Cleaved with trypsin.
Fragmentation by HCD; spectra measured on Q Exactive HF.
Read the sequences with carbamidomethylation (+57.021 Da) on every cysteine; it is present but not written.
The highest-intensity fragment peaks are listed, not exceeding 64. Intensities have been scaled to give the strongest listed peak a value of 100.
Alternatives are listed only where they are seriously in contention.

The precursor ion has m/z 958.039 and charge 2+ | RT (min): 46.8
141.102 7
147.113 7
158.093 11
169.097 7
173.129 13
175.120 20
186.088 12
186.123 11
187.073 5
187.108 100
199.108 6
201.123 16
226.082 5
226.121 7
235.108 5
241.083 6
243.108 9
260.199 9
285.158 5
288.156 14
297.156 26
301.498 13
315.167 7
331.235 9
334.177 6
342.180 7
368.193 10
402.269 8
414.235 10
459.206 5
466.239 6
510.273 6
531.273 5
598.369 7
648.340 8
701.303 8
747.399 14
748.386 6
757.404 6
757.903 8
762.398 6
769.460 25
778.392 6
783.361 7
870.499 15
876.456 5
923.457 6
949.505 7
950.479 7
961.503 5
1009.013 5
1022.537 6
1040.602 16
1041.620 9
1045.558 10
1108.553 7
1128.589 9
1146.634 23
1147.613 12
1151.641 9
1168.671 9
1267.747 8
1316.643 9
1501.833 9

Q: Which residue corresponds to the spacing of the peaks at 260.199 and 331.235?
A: Between the peaks lies a gap of 71.036, matching alanine (A), for which the residue mass is 71.037.

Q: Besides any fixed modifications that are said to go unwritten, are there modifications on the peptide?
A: Nope.

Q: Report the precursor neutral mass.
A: The m/z less the proton mass (1.00728), all multiplied by 2, is 1914.063 Da.

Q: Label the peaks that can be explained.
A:
  147.113 y1
  158.093 QG-28 internal
  169.097 b2-17
  186.088 QG internal
  186.123 b2
  187.073 GE internal
  187.108 VS internal
  199.108 TP internal
  235.108 SF internal
  260.199 y2
  285.158 VQG internal
  297.156 b3-18
  315.167 b3
  331.235 y3
  334.177 VSF internal
  342.180 AQAA internal
  368.193 PAQA internal
  402.269 y4
  414.235 b4
  648.340 b6
  747.399 b7
  748.386 b15-18^2+
  757.404 b15^2+
  757.903 b15^2+ isotope
  769.460 y8
  870.499 y9
  876.456 b18-17^2+
  949.505 precursor-17^2+
  1040.602 y11
  1045.558 b10
  1128.589 b11-18
  1146.634 b11
  1151.641 y12-17
  1168.671 y12
  1267.747 y13
  1501.833 y15

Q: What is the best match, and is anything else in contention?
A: KGEVSFVQGLTPAQAAALK - high

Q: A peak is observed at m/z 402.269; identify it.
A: m/z 402.269 is assigned as y4, that is, the last 4 residues (AALK), charge 1+.

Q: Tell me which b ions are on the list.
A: b2, b3, b4, b6, b7, b10, b11 and b15.

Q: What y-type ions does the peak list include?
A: y1, y2, y3, y4, y8, y9, y11, y12, y13 and y15.